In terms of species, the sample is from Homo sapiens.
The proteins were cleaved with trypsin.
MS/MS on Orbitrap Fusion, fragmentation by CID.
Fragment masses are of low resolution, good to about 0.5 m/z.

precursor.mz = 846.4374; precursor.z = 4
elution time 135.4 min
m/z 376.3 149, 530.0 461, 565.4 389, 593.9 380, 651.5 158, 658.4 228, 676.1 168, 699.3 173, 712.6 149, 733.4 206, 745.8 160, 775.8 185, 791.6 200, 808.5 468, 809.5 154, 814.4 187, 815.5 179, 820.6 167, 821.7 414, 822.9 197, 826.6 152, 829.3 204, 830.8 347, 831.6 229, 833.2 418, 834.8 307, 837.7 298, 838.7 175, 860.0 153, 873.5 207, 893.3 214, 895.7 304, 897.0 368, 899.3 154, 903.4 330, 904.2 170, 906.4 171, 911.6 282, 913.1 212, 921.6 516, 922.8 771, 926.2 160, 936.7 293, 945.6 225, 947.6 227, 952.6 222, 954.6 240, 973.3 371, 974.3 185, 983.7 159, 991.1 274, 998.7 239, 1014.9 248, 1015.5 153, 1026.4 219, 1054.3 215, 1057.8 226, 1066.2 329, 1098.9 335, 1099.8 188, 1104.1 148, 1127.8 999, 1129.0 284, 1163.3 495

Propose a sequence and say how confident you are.
(tmt)-SISQYLHAGPPVYFVLEEGHDYTSSK(tmt)
Match probability: 0.99

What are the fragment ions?
376.3 -> y1; 651.5 -> y4; 814.4 -> y5; 952.6 -> y14++; 1098.9 -> y17++; 1127.8 -> y18++; 1163.3 -> y19++; 808.5 -> b5; 921.6 -> b6; 530.0 -> b7++; 565.4 -> b8++; 593.9 -> b9++; 895.7 -> b14++; 1066.2 -> b17++; 821.7 -> y20+++ or b13++; 809.5 -> b5 13C

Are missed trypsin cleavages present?
No.

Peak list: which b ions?
b5, b6, b7, b8, b9, b14 and b17.